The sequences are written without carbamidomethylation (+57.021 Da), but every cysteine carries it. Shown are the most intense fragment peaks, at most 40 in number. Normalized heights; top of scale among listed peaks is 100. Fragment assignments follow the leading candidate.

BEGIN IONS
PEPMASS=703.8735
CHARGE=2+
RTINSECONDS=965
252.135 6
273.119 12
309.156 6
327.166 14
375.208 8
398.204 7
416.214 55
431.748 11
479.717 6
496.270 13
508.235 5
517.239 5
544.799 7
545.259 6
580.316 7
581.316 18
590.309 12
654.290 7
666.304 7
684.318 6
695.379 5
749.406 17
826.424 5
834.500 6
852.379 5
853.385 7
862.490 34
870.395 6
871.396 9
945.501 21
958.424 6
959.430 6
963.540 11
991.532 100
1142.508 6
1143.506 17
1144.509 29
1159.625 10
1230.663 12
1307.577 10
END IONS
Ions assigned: 416.214 y8-NH3²⁺ | 945.501 y9 | 590.309 y11²⁺ | 544.799 b11²⁺ | 517.239 y5-H2O
Best match: AGVPHPTLVSESGR 0.60
Measured neutral mass: 1405.732 Da

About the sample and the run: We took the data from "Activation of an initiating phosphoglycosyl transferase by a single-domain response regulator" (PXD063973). The sample originates from Myxococcus xanthus DK 1622. Cells grown exponentially in 1% CTT broth; whole-cell SLS lysis, trypsin digest and DIA, or biotin labelling, streptavidin pull-down and on-bead digest with DDA; nanoLC C18, Orbitrap Exploris 480, HCD. Experimental condition: strain: DK1622 background; material: cells. Digestion protease: trypsin. Acquired on Orbitrap Exploris 480 with HCD.